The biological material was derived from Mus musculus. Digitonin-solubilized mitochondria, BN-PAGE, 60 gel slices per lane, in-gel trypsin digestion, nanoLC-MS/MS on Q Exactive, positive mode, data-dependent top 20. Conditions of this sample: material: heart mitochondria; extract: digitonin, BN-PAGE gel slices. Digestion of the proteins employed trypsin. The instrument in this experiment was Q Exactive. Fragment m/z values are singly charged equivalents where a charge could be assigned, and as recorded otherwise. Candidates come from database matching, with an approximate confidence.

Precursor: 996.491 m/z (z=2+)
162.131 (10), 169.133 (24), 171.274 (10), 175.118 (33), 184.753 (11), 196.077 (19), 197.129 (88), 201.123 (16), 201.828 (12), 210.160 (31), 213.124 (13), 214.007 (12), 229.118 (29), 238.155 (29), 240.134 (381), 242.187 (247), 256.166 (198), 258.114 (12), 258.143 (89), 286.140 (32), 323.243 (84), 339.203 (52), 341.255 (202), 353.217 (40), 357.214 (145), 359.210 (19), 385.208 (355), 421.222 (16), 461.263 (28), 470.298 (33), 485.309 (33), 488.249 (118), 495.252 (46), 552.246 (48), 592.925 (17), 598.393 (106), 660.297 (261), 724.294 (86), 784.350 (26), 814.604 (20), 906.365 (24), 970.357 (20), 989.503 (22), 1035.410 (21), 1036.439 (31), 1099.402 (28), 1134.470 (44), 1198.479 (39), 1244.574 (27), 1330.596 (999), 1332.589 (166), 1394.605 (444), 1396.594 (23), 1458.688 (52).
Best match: IKVEKPVVEMDGDEM(+15.99)TR 0.99
Formula: C83H142N22O30S2
Calculated monoisotopic mass: 1990.9704 Da
Explained intensity: 63%
Bonds covered: 10 of 16
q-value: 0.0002
Protein: Isocitrate dehydrogenase [NADP], mitochondrial (Idh2, P54071)
Taxon: Mus musculus
Residues the ladder does not order: I1-K2, P6-V7, M10-D11, G12-D13, E14-T16
Peak labels:
  1330.596 y12-CH4SO
  1394.605 y12
  660.297 y6-CH4SO
  242.187 b2
  341.255 b3
  357.214 int KVE
  488.249 y4-CH4SO
  598.393 b5
  724.294 y6
  323.243 b3-H2O
  1458.688 y13-CH4SO
  339.203 int KVE-H2O
  552.246 y4
  1134.470 y10-CH4SO
  1198.479 y10
  470.298 b4
  485.309 int KVEK
  175.118 y1
  1099.402 y9
  906.365 y8-CH4SO
  1035.410 y9-CH4SO
  970.357 y8